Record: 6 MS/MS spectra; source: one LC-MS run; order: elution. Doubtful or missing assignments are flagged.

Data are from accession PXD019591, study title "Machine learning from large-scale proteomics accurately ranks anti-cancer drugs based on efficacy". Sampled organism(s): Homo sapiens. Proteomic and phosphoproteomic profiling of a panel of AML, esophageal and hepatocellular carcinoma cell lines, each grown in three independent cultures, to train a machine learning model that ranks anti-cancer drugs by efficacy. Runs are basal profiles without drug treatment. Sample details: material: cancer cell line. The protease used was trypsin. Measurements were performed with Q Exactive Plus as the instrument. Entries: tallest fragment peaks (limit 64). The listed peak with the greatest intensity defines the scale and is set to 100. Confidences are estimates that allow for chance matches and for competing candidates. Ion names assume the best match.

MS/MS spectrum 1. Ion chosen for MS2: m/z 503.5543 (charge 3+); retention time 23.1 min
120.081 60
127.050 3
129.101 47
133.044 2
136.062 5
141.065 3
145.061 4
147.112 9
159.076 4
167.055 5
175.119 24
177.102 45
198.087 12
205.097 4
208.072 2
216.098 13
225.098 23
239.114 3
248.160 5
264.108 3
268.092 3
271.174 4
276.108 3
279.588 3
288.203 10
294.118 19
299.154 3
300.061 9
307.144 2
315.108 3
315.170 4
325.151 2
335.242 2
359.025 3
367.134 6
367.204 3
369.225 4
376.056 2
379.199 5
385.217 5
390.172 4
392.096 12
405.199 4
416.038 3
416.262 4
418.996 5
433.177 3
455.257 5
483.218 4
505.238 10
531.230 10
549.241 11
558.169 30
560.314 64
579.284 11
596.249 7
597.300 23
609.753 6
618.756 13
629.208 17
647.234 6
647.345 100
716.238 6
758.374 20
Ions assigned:
m/z 127.050: internal SG-H2O
m/z 141.065: internal SA-H2O
m/z 145.061: internal SG
m/z 159.076: internal SA
m/z 175.119: y1
m/z 198.087: internal SQ-H2O
m/z 216.098: internal SQ
m/z 225.098: b2
m/z 271.174: y2-NH3
m/z 279.588: b5-H2O(2+)
m/z 288.203: y2
m/z 294.118: b3-H3PO4
m/z 315.108: b6-H2O(2+)
m/z 315.170: y6-H2O(2+)
m/z 379.199: y7-H2O(2+)
m/z 392.096: b3
m/z 416.262: y3
m/z 549.241: b6-H3PO4
m/z 558.169: b5-H2O
m/z 560.314: y5
m/z 629.208: b6-H2O
m/z 647.345: y6
m/z 716.238: b7-H2O
m/z 758.374: y7-NH3
First choice: SHS[+79.9663]PSASQSGSQLR
Confidence: 99%
Lower-ranked matches: nothing close
Formula: C56H94N21O26P; Precursor mass error: -0.4 ppm; Neutral mass: 1507.641 Da; Residues the ladder does not order: S1-H2, P4-Q8, G10-S11

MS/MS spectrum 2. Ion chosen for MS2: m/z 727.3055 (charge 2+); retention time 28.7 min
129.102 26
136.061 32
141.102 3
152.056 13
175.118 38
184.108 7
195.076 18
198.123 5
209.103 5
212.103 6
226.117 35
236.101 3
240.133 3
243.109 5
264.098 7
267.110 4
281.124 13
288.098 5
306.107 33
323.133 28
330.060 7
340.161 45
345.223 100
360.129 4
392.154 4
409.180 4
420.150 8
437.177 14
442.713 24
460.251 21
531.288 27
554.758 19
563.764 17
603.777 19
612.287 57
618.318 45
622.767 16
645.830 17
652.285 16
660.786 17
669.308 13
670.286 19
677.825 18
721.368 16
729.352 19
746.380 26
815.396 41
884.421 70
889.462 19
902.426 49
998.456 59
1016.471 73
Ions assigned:
m/z 175.118: y1
m/z 184.108: a2
m/z 195.076: b2-NH3
m/z 198.123: internal PQ-CO
m/z 212.103: b2
m/z 226.117: internal PQ
m/z 243.109: internal QN
m/z 323.133: b3-NH3
m/z 340.161: b3
m/z 345.223: y3
m/z 437.177: b4-NH3
m/z 460.251: y4
m/z 531.288: y5
m/z 618.318: y6
m/z 670.286: y12(2+)
m/z 729.352: y7-NH3
m/z 746.380: y7
m/z 815.396: y8-H3PO4
m/z 902.426: y9-H3PO4
m/z 1016.471: y10-H3PO4
First choice: NPQNSS[+79.9663]QSADGLR
Confidence: 95%
Lower-ranked matches: nothing close
Formula: C53H89N20O26P; Precursor mass error: -2.1 ppm; Neutral mass: 1452.596 Da; Residues the ladder does not order: N4-S6, G11-L12

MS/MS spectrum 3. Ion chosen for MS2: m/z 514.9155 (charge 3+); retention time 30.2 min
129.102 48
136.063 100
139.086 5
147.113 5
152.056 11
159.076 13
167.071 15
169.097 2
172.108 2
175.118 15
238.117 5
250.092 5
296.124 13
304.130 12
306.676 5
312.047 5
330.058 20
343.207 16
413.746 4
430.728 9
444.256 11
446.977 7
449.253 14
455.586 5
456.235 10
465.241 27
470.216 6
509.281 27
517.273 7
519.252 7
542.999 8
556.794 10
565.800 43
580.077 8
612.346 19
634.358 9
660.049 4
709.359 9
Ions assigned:
m/z 159.076: a2
m/z 172.108: y3(2+)
m/z 175.118: y1
m/z 306.676: y6(2+)
m/z 343.207: y3
m/z 444.256: y4
m/z 517.273: y11-H3PO4(2+)
m/z 565.800: y12-H3PO4(2+)
m/z 612.346: y6
First choice: DAKPPTGPS[+79.9663]PATPAR
Confidence: 80%
Lower-ranked matches: DAKPPT[+79.9663]GPSPATPAR (15%)
Neutral mass: 1541.725 Da

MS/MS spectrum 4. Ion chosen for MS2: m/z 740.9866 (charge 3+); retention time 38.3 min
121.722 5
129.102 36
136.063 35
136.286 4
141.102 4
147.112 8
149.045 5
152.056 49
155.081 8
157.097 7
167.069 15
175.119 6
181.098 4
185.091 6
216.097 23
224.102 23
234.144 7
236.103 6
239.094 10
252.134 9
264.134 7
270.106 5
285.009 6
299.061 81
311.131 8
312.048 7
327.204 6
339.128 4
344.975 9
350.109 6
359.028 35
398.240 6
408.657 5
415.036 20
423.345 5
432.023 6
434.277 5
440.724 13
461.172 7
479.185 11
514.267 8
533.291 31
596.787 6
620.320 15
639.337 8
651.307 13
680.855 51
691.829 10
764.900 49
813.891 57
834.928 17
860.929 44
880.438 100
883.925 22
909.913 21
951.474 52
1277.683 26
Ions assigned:
m/z 129.102: y1-H2O
m/z 147.112: y1
m/z 155.081: internal GP
m/z 157.097: internal PS-CO
m/z 185.091: internal PS
m/z 234.144: y2
m/z 270.106: b3
m/z 327.204: internal PTK
m/z 339.128: b4-H2O
m/z 350.109: internal PAT[+79.9663]
m/z 398.240: internal PTKA
m/z 440.724: y8(2+)
m/z 533.291: y5
m/z 620.320: y6
m/z 639.337: y12(2+)
m/z 680.855: y13-H3PO4(2+)
m/z 764.900: y15-H3PO4(2+)
m/z 813.891: y15(2+)
m/z 880.438: y8
m/z 883.925: y17-H3PO4(2+)
m/z 951.474: y9
First choice: DGPSS[+79.9663]APAT[+79.9663]PTKAPYSPTTSK
Confidence: 70%
Lower-ranked matches: DGPS[+79.9663]SAPAT[+79.9663]PTKAPYSPTTSK (25%)
Neutral mass: 2219.938 Da

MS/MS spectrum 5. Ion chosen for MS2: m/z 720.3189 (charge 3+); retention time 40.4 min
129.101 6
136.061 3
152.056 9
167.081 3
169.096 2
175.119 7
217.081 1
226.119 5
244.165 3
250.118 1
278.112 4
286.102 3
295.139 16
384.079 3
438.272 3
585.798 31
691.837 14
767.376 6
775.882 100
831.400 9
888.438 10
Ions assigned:
m/z 169.096: internal PA
m/z 175.119: y1
m/z 217.081: b2
m/z 226.119: internal PQ
m/z 286.102: b3-H3PO4
m/z 384.079: b3
m/z 585.798: y9(2+)
m/z 691.837: y11(2+)
m/z 767.376: y13-NH3(2+)
m/z 775.882: y13(2+)
m/z 831.400: y14-NH3(2+)
m/z 888.438: y15(2+)
First choice: SES[+79.9663]PQPAPDWGSQRPFHR
Confidence: 85%
Lower-ranked matches: nothing close
Formula: C91H132N29O31P; Precursor mass error: -1.5 ppm; Neutral mass: 2157.935 Da; Residues the ladder does not order: S1-E2, P4-Q5, P6-A7, P8-D9, W10-H17

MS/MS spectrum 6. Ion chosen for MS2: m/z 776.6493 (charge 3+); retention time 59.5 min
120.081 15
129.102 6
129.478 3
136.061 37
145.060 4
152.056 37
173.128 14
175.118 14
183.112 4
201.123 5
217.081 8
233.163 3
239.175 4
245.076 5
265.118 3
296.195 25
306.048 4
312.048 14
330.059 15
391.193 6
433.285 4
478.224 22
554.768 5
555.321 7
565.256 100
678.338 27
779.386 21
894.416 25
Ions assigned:
m/z 120.081: Imm-F
m/z 173.128: a2
m/z 175.118: y1
m/z 183.112: b2-H2O
m/z 201.123: b2
m/z 217.081: internal SE
m/z 245.076: internal ED
m/z 296.195: b3-H2O
m/z 391.193: y3
m/z 478.224: y4
m/z 565.256: y5
m/z 678.338: y6
m/z 779.386: y7
m/z 894.416: y8
First choice: LSLFSDGDSSES[+79.9663]EDTLSSSER
Confidence: 30%
Lower-ranked matches: LSLFSDGDSS[+79.9663]ESEDTLSSSER (25%); LSLFSDGDS[+79.9663]SESEDTLSSSER (15%); LSLFS[+79.9663]DGDSSESEDTLSSSER (15%)
Neutral mass: 2326.926 Da